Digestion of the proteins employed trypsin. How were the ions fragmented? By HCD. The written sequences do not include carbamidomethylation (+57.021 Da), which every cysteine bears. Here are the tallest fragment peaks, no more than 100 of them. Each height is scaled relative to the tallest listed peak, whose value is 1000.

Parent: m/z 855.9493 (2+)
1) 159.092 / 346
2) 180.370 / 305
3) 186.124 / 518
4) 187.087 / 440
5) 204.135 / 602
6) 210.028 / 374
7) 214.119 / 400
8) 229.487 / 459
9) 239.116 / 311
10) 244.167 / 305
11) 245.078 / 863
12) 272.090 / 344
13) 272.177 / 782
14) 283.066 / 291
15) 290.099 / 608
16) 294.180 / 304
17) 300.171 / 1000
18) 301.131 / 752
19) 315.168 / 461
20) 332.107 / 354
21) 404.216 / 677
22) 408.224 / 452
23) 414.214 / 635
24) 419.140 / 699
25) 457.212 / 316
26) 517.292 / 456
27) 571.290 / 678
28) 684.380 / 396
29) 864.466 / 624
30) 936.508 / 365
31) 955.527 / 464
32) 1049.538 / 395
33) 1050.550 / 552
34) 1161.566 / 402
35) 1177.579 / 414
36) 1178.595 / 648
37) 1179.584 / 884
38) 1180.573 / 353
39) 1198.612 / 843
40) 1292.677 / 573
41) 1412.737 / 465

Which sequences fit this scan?
IWNVNEGTLIYNFK
Chance of being right: 99%
Close rivals: none found

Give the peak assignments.
immonium W (159.092); a2 (272.177); y2 (294.180); b2 (300.171); y3 (408.224); b3 (414.214); y4 (571.290); y8 (955.527); y10 (1198.612)
Looks chimeric with: SSDEIENAFQALAEGK, 2+, precursor 854.91. Ions: y2 (204.135); b3 (290.099); y4 (404.216); b4 (419.140); y11 (1177.579)